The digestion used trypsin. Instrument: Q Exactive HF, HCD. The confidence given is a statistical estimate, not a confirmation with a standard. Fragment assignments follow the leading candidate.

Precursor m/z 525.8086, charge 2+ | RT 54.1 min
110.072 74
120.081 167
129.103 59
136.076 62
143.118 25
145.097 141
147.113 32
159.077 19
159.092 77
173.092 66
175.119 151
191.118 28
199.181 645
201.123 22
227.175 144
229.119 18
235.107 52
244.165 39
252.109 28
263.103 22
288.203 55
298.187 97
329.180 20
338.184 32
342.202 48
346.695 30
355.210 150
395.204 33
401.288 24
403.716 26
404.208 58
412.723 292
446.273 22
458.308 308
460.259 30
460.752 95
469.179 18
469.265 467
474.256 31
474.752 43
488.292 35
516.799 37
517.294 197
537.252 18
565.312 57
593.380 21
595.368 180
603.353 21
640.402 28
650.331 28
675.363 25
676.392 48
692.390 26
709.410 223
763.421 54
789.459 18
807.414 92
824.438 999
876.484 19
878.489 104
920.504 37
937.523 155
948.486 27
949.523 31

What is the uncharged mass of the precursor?
By the relation M = (m/z − 1.00728) × 2, M is 1049.603 Da.

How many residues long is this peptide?
It contains 9 residues.

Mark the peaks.
y(1) +R = 175.12, y(2) +L = 288.20, y(3) +I = 401.29, y(4) +G = 458.31, y(5) +H = 595.37, y(5)++ = 298.19, y(6) +N = 709.41, y(6)++ = 355.21, y(7) +D = 824.44, y(7)++ = 412.72, y(8) +I = 937.52, y(8)++ = 469.27, b(2) +II = 227.18, b(3) +D = 342.20, b(6) +NHG = 650.33, y(6)-NH3 = 692.39, y(6)-NH3++ = 346.70, y(7)-NH3 = 807.41, y(7)-H2O++ = 403.72, y(7)-NH3++ = 404.21, y(8)-NH3 = 920.50, y(8)-H2O++ = 460.26, y(8)-NH3++ = 460.75, a(2) = 199.18, p-H2O++ = 516.80, p-NH3++ = 517.29, internal ID-CO = 201.12, internal ID = 229.12, internal NH = 252.11, Imm-H = 110.07

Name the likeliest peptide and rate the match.
* IIDNHGILR (high, 99%)

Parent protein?
thioredoxin-dependent peroxiredoxin (F2P81_000867, A0A6A4TVQ8), residues 167 to 175; it is shared, with other genes numbering 2.

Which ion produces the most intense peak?
At m/z 824.438 the ion is y(7), which denotes the last 7 residues (DNHGILR), charge 1+.

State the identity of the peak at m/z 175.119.
m/z 175.119 is due to y(1), that is, the last residue (R), charge 1+.